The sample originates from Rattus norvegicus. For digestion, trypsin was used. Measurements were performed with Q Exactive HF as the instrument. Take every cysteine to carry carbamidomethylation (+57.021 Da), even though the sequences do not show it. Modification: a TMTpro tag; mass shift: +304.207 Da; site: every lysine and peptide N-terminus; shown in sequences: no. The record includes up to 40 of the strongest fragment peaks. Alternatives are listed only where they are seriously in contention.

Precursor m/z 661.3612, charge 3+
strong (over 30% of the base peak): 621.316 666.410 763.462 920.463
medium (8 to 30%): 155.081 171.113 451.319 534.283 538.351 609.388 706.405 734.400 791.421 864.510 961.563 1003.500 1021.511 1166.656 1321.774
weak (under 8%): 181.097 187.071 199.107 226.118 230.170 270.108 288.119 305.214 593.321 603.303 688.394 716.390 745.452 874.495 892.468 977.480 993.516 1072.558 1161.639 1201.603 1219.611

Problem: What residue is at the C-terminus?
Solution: K = lysine.

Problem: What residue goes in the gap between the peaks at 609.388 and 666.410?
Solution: The residue mass of glycine (G) is 57.021, which matches the gap of 57.022.

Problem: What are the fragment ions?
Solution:
y5: 763.46
y4: 666.41
b7: 920.46
b4: 621.32
b5: 734.40
b6: 791.42
y2: 538.35
b8: 1021.51
y3: 609.39
b3: 534.28
y7: 961.56
y1: 451.32
b8-H2O: 1003.50
internal IG: 171.11
internal PG: 155.08
a5: 706.41
y6: 864.51
internal TP: 199.11
internal GE: 187.07
a7: 892.47
b5-H2O: 716.39
internal PGA: 226.12
b4-H2O: 603.30
a8: 993.52
y5-H2O: 745.45
b10: 1219.61
internal TP-H2O: 181.10
intact tag: 305.21
internal GET: 288.12
internal GET-H2O: 270.11
a4: 593.32
b10-H2O: 1201.60

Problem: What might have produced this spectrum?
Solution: GGDSIGETPTPGASK [very strong]